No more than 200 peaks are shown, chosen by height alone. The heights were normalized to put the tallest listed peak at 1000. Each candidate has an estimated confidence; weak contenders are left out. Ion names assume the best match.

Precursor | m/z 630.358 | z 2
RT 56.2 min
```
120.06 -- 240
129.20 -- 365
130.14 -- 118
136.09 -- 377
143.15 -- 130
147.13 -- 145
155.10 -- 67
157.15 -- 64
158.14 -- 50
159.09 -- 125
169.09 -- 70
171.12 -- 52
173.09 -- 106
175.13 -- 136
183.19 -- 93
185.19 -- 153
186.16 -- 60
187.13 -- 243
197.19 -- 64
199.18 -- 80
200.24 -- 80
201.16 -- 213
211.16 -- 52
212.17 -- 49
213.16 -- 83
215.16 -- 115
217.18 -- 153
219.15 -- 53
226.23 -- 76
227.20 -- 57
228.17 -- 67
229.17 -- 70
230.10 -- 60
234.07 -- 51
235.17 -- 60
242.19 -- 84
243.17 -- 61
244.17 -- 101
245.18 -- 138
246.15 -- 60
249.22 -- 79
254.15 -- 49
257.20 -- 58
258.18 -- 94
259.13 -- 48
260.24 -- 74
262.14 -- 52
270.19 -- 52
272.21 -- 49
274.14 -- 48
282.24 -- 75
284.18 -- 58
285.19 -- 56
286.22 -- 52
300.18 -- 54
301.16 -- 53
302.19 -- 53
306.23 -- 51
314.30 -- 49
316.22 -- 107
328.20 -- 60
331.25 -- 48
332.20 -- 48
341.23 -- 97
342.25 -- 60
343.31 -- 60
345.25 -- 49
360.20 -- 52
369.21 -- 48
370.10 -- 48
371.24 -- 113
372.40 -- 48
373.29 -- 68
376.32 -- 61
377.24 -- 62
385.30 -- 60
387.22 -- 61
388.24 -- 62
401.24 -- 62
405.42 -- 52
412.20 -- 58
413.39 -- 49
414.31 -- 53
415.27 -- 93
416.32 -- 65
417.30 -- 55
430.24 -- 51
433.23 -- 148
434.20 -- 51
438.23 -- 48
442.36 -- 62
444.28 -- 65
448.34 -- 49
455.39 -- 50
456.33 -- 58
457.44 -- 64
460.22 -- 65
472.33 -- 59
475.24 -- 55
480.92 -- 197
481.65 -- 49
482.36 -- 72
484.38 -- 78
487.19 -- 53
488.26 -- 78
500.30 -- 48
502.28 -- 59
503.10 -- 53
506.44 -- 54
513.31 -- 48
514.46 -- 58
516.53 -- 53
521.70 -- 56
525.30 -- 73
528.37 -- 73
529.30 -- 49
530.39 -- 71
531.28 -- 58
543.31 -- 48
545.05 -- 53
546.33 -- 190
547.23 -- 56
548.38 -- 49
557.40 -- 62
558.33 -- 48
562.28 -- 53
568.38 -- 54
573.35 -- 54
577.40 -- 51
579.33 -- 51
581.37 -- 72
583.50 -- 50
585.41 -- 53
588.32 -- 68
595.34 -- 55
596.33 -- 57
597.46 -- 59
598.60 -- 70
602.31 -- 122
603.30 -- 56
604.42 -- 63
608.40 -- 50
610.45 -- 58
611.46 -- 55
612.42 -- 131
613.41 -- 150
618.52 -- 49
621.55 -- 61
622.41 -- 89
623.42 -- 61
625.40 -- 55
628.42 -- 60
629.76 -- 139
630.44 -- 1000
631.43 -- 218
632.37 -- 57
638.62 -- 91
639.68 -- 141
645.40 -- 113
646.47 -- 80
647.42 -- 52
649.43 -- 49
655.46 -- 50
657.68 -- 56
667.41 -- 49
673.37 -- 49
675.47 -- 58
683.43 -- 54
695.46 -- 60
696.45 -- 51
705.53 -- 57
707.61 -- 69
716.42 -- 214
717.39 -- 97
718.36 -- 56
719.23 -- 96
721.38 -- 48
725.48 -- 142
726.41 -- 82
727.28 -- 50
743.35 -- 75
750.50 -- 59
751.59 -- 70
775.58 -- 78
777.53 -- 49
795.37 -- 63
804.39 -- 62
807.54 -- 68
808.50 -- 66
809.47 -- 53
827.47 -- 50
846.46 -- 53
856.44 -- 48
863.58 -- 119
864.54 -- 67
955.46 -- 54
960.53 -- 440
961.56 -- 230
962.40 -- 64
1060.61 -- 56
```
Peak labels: 120.06 -> Imm-F; 157.15 -> y(1)-H2O; 173.09 -> a(2); 175.13 -> y(1); 201.16 -> b(2); 272.21 -> a(3); 282.24 -> b(3)-H2O; 300.18 -> b(3); 369.21 -> a(4); 433.23 -> y(4); 434.20 -> y(4) 13C; 480.92 -> y(9)++; 546.33 -> y(5); 547.23 -> y(5) 13C; 621.55 -> precursor-H2O++; 645.40 -> y(6); 716.42 -> y(7); 717.39 -> y(7) 13C; 827.47 -> b(8); 863.58 -> y(8); 864.54 -> y(8) 13C; 960.53 -> y(9); 961.56 -> y(9) 13C
Putative IDs: {"LSVPFAVIGSNR": 0.99}
Mods: none; Molecular formula: C57H94N16O16; Matched intensity: 18%; Bonds covered: 8 of 11; Source protein: Septin (A0A913WTN8); Organism: Exaiptasia diaphana; Precursor neutral mass: 1258.701 Da; Order taken from the database: L1-S2, G9-N11

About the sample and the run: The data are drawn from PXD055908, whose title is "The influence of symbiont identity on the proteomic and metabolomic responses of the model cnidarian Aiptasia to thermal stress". This one is from Exaiptasia diaphana. Conditions of this sample: material: host tissue fraction (symbionts removed). Cleaved with trypsin. MS2 spectra: HCD, acquired on Orbitrap Fusion Lumos. MS2 resolution: low (0.5 m/z tolerance).